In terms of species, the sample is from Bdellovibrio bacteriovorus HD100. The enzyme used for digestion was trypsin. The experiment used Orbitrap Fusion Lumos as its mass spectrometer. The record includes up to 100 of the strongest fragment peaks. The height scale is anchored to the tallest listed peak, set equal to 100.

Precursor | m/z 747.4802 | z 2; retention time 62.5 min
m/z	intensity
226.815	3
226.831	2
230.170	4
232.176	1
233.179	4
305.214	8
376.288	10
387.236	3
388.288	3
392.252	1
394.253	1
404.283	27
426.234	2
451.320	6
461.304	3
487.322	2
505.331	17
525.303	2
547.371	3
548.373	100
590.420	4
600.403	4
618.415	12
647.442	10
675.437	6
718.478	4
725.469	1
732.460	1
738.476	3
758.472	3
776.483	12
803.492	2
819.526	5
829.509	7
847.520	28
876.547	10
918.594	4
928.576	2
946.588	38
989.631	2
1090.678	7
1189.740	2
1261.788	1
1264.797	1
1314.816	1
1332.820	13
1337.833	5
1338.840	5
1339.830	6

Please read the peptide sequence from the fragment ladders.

The precursor sits at m/z 747.4802 with charge 2+, so the neutral mass is 1492.946 Da.

y ions, from the C-terminus, starting at water plus a proton (19.018):
y1 451.320: +432.302 = K(+304.21)
y2 548.373: +97.053 = P
y3 647.442: +99.069 = V
y4 718.478: +71.036 = A
y5 819.526: +101.048 = T
y6 876.547: +57.021 = G
y7 989.631: +113.084 = L/I
y8 1090.678: +101.047 = T
How far from the last y ion to MH+? 403.28 = V with the terminal +304.21

The b series goes from the N-terminus, and its starting value is a proton (1.007):
b1 404.283: +403.276 = V with the terminal +304.21
b2 505.331: +101.048 = T
b3 618.415: +113.084 = L/I
b4 675.437: +57.022 = G
b5 776.483: +101.046 = T
b6 847.520: +71.037 = A
b7 946.588: +99.068 = V
Subtracting water and the last b ion from MH+: 529.35 = tentatively K(+304.21) + P, order unknown

We match the spectrum to (+304.21)-VTIGTAVPK(+304.21), calculated mass 1492.947 Da. The ladders do not distinguish L from I.

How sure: high, 99%
Fragment matches:
y1 451.320
y2 548.373
y3 647.442
y4 718.478
y5 819.526
y6 876.547
y7 989.631
y8 1090.678
b1 404.283
b2 505.331
b3 618.415
b4 675.437
b5 776.483
b6 847.520
b7 946.588
b2-H2O 487.322
b3-H2O 600.403
b5-H2O 758.472
b6-H2O 829.509
b7-H2O 928.576
a1 376.288
a3 590.420
a7 918.594
prec-H2O²⁺ 738.476
cleaved tag 305.214